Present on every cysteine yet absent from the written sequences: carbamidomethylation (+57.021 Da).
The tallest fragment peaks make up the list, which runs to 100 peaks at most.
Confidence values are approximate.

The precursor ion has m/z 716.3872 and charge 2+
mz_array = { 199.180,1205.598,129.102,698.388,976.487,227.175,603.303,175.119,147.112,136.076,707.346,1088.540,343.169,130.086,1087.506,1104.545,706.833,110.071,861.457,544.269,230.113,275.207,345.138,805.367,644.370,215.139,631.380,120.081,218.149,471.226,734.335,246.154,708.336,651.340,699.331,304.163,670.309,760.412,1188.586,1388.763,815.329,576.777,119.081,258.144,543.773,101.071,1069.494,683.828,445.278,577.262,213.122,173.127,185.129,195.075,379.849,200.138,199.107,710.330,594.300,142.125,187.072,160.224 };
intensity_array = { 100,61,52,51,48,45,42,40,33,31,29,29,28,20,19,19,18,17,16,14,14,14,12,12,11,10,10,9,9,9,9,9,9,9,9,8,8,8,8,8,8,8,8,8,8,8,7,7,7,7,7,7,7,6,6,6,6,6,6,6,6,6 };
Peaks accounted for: 199.18 is a2 | 1205.60 is y10 | 129.10 is y1-18 | 976.49 is y8 | 227.18 is b2 | 603.30 is y10^2 | 147.11 is y1 | 130.09 is y1-17 | 1087.51 is y9-17 | 1104.55 is y9 | 861.46 is y7 | 544.27 is y9-17^2 | 230.11 is int(TQ) | 275.21 is y2 | 345.14 is int(TQD) | 215.14 is int(IT) | 631.38 is y5 | 651.34 is y11-17^2 | 760.41 is y6 | 1188.59 is y10-17 | 543.77 is y9-18^2 | 101.07 is immonium Q | 594.30 is y10-18^2
Assignment: LITQDTENELKK (firm)
Modifications: none
Molecular formula: C61H106N16O23
Error: -1.3 ppm
Bonds covered: 8 of 11
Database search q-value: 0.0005
Order not shown by the fragments: N8-L10

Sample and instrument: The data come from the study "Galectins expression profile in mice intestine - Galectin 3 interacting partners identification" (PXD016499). Taxonomy: Mus musculus. Sample details: strain: C57BL/6; material: jejunum enterocytes. Protein digestion was performed with trypsin. The experiment used HCD for fragmentation.